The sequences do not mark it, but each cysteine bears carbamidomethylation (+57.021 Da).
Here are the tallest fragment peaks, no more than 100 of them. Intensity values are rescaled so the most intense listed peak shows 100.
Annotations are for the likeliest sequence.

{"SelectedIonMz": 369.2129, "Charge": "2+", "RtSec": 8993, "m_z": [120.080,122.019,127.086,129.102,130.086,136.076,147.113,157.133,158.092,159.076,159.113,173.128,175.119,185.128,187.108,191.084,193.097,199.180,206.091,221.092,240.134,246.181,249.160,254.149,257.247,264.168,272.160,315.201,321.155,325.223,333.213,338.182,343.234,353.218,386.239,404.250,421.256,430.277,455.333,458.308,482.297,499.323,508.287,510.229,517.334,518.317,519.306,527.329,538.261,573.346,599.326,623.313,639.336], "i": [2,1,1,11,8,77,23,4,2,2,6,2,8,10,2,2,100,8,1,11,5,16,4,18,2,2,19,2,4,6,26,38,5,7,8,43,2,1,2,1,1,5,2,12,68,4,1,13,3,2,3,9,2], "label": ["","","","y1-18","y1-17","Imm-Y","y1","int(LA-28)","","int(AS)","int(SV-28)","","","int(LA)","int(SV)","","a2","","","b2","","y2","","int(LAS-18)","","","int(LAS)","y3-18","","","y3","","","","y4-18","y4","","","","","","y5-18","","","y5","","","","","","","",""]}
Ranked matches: {"GYLASVK": 0.99}
Mods: none | Theoretical neutral mass: 736.4119 Da | Error: -0.9 ppm | Matched intensity: 74% | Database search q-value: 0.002 | Precursor neutral mass: 736.411 Da | Termini: one end was not made by the enzyme | Order not fixed by the main ion series: G1-Y2

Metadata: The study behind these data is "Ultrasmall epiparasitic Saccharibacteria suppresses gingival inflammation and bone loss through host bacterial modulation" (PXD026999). The biological material was derived from Schaalia odontolytica. Recorded for this sample: material: cell wall; medium: brain heart infusion (BHI) broth; time: 24 h growth; extract: mutanolysin-released cell wall proteins. Proteolysis was carried out with trypsin. Spectra from Orbitrap Fusion.